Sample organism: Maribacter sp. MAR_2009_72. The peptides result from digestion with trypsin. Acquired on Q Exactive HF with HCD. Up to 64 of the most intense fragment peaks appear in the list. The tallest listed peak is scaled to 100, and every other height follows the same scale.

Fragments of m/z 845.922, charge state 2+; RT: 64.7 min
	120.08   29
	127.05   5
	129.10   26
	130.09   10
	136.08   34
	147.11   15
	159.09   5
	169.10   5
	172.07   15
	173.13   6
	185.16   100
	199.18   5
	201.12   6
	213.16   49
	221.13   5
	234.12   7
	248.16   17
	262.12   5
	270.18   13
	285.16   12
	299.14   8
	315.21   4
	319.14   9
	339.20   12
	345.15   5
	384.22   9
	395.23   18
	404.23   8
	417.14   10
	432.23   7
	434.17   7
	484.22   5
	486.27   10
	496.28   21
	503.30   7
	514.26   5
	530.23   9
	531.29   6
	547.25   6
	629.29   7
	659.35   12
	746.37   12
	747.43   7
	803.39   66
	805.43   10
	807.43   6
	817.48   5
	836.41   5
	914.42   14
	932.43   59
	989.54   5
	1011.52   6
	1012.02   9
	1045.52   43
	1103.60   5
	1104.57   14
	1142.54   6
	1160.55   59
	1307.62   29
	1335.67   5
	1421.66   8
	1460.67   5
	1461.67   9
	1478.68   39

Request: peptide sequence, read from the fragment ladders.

The precursor is at m/z 845.922, its charge is 2+, and its neutral mass is 1689.829 Da.

Start at 19.018 (water plus a proton) and follow the y series from the C-terminus:
y1 147.11: +128.09 = K
y2 248.16: +101.05 = T
y3 395.23: +147.07 = F
y4 496.28: +101.05 = T
y6 746.37: +250.09 = a gap that fits C + F, or S + Y (order open)
y7 803.39: +57.02 = G
y8 932.43: +129.04 = E
y9 1045.52: +113.09 = L/I
y10 1160.55: +115.03 = D
y11 1307.62: +147.07 = F
y12 1421.66: +114.04 = N
y13 1478.68: +57.02 = G
The gap from the last y ion to the whole peptide (MH+) is 212.16, which corresponds to a gap that fits L/I + V (order open)

b ions read from the N-terminal end; the starting point is a proton (1.007):
b2 213.16: +212.15 = a gap that fits L/I + V (order open)
b3 270.18: +57.02 = G
b4 384.22: +114.04 = N
b5 531.29: +147.07 = F

Reading, N- to C-terminus: {212.15}GNFDLEG{250.09}TFTK (unresolved stretches are given as masses). Each L may be isoleucine.

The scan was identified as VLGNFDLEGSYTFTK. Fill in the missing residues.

212.15 Da is VL, whose residues add up to 212.152.
250.09 Da is SY, whose residues add up to 250.095.
Its calculated mass is 1689.825 Da, and the precursor gives 1689.829.

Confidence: near certain
Peak identities: y1 = 147.11, y2 = 248.16, y3 = 395.23, y4 = 496.28, y6 = 746.37, y7 = 803.39, y8 = 932.43, y9 = 1045.52, y10 = 1160.55, y11 = 1307.62, y12 = 1421.66, y13 = 1478.68, b2 = 213.16, b3 = 270.18, b4 = 384.22, b5 = 531.29, y1-H2O = 129.10, y1-NH3 = 130.09, y8-H2O = 914.42, y10-H2O = 1142.54, y13-H2O = 1460.67, y13-NH3 = 1461.67, b5-NH3 = 514.26, b6-NH3 = 629.29, a2 = 185.16, internal-GN = 172.07, internal-NF-CO = 234.12, internal-NF = 262.12, internal-LGN = 285.16, internal-GNF = 319.14, internal-LGNF = 432.23, imm(F) = 120.08, imm(Y) = 136.08